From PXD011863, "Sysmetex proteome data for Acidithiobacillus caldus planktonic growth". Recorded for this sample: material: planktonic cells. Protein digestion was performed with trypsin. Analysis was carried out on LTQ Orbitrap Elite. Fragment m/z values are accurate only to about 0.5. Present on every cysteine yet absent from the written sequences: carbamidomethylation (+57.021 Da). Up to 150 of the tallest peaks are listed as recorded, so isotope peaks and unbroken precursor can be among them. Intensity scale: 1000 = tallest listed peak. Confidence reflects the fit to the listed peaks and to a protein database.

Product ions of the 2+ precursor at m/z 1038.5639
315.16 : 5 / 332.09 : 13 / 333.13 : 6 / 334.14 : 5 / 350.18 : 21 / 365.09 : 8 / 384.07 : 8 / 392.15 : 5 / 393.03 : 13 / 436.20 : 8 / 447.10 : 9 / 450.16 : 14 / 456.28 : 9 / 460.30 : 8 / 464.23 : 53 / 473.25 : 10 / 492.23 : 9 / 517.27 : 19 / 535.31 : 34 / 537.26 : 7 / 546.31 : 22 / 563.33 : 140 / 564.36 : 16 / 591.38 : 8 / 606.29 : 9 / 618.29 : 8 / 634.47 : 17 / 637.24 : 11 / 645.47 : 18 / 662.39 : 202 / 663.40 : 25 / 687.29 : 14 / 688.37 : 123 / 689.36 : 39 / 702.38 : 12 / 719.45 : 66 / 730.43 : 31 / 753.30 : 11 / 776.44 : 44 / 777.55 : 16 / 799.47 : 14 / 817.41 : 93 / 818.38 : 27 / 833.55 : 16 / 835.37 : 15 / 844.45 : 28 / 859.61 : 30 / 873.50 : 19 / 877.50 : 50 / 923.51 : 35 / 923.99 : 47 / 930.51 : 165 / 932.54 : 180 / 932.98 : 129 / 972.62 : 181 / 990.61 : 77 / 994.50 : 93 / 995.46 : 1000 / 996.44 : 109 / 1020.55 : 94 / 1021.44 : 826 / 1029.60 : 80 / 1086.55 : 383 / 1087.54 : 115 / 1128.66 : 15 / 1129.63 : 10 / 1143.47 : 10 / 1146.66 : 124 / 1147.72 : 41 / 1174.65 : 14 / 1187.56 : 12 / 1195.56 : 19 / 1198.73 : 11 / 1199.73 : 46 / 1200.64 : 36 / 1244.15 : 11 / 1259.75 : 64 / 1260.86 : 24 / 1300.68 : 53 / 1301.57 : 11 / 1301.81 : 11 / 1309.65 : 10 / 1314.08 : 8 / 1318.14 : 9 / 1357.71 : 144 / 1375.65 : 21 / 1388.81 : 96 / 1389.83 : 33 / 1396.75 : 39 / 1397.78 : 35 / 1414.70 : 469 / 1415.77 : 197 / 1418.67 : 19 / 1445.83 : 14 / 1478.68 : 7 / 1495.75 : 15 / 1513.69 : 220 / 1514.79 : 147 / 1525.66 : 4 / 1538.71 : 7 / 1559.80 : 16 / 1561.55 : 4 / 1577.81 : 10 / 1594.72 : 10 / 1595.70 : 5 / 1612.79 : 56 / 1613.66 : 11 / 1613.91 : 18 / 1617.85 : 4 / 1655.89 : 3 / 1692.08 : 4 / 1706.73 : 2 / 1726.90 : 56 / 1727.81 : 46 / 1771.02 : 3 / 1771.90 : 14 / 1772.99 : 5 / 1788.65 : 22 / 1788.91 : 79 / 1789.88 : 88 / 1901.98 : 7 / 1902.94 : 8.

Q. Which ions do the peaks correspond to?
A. 1414.70 y15, 1086.55 y11, 1513.69 y16, 662.39 b6, 1415.77 y15 13C, 972.62 b10-H2O, 932.54 y19^2, 930.51 y9, 1514.79 y16 13C, 1357.71 y14, 563.33 b5, 1146.66 b12, 688.37 y7, 1087.54 y11 13C, 1388.81 b14, 817.41 y8, 1789.88 b19 13C, 1788.91 b19, 990.61 b10, 719.45 b7, 1259.75 b13, 1726.90 y18, 1612.79 y17, 1300.68 y13, 464.23 b4, 877.50 b9, 1727.81 y18 13C, 1199.73 y12, 776.44 b8, 1147.72 b12 13C, 689.36 y7 13C, 1396.75 y15-H2O, 1200.64 y12 13C, 923.51 y19-H2O^2, 535.31 a5, 1389.83 b14 13C, 859.61 b9-H2O, 818.38 y8 13C, 663.40 b6 13C, 1260.86 b13 13C, 546.31 b5-NH3, 350.18 b3, 564.36 b5 13C, 777.55 b8 13C, 1613.66 y17 13C, 1301.57 y13 13C

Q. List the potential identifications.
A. VLHNVVGGTIGVLEGNGGDLR
Estimated probability: 99%